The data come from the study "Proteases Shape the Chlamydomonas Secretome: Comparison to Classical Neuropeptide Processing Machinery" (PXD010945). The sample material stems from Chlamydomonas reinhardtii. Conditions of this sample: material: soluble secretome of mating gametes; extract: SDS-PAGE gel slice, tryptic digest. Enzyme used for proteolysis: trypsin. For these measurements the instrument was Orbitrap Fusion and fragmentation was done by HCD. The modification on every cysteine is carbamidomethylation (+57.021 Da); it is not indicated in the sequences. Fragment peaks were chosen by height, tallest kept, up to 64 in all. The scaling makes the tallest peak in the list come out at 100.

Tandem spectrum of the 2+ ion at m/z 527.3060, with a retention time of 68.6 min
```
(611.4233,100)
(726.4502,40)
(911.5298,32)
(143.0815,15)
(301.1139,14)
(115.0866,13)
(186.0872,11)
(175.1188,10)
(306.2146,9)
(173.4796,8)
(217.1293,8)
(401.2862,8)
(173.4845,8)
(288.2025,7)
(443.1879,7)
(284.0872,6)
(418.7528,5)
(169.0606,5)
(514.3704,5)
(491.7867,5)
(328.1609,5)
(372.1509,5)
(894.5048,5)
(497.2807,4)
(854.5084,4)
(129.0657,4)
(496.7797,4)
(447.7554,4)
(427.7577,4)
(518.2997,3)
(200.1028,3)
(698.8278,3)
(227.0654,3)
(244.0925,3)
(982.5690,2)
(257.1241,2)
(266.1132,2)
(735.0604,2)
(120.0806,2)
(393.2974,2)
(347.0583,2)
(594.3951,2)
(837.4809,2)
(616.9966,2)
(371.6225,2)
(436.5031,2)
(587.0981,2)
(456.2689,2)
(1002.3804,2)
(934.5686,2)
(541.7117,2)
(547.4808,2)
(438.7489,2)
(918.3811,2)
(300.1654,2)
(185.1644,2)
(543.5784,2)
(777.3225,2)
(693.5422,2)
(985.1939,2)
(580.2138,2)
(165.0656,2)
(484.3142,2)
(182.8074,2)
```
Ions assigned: a2+ = 115.0866, int AG = 129.0657, b2+ = 143.0815, y1+ = 175.1188, int GQ = 186.0872, b3+ = 200.1028, int QD = 244.0925, int AGQ = 257.1241, y2+ = 288.2025, a4+ = 300.1654, int GQD = 301.1139, y5++ = 306.2146, b4+ = 328.1609, int AGQD = 372.1509, y3+ = 401.2862, y7-H2O++ = 418.7528, y7++ = 427.7577, b5+ = 443.1879, y8-NH3++ = 447.7554, y8++ = 456.2689, y9++ = 491.7867, y4+ = 514.3704, precursor-H2O++ = 518.2997, y5-NH3+ = 594.3951, y5+ = 611.4233, y6+ = 726.4502, y7-NH3+ = 837.4809, y7+ = 854.5084, y8-NH3+ = 894.5048, y8+ = 911.5298, y9+ = 982.5690
Peptide candidates:
  AAGQDPLLLR - secure
PTMs: none
Elemental formula: C46H80N14O14
Theoretical neutral mass: 1052.5978 Da
Intensity explained: 79%
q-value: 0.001
Measured neutral mass: 1052.597 Da